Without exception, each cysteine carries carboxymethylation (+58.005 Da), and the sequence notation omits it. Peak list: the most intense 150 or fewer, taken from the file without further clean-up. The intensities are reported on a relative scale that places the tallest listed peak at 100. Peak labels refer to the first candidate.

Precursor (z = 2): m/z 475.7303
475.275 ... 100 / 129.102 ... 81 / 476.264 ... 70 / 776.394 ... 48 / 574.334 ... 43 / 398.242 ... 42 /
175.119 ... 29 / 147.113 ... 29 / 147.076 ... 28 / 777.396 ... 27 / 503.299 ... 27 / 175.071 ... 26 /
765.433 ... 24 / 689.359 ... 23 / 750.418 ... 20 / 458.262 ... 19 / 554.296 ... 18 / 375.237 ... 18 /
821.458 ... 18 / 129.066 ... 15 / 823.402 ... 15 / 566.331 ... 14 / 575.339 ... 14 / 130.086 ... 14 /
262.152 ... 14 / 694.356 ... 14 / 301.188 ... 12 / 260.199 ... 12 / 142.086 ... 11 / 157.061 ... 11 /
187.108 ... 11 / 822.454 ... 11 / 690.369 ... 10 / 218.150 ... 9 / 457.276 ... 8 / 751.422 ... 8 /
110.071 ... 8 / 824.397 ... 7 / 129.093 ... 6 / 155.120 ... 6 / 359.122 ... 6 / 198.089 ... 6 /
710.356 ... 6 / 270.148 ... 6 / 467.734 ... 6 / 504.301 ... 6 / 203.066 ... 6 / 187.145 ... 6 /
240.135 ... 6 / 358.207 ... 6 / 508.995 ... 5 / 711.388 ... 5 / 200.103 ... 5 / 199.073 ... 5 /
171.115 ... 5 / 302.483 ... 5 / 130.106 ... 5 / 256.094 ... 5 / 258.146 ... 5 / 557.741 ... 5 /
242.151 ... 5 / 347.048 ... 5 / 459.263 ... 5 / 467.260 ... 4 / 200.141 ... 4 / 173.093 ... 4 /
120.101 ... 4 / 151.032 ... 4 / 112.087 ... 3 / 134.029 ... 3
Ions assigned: immonium R-NH3 = 112.087, a2 = 147.076, b2-H2O = 157.061, b2 = 175.071, y1 = 175.119, y2 = 262.152, y3-NH3 = 358.207, b4-H2O = 359.122, y3 = 375.237, y4 = 503.299, y4 M+1 = 504.301, y5 = 574.334, y5 M+1 = 575.339, y6 = 689.359, y6 M+1 = 690.369, y7 = 776.394, y7 M+1 = 777.396
Candidate: SSSDAQLSR, probability 0.99
Elemental formula: C36H63N13O17
Share of listed intensity explained: 32%
Bonds covered: 7 of 8
Protein: TBC1 domain family member 22B (TBC1D22B, Q9NU19)
Location: 130-138
Neutral mass: 949.446 Da

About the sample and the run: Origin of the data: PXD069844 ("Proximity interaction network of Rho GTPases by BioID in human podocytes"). Sampled organism(s): Homo sapiens. Sample conditions: material: immortalized podocytes, streptavidin pulldown; treatment: BioID bait Cdc42; genotype: wild type. The protease used was trypsin. The measurements were made on Orbitrap Fusion.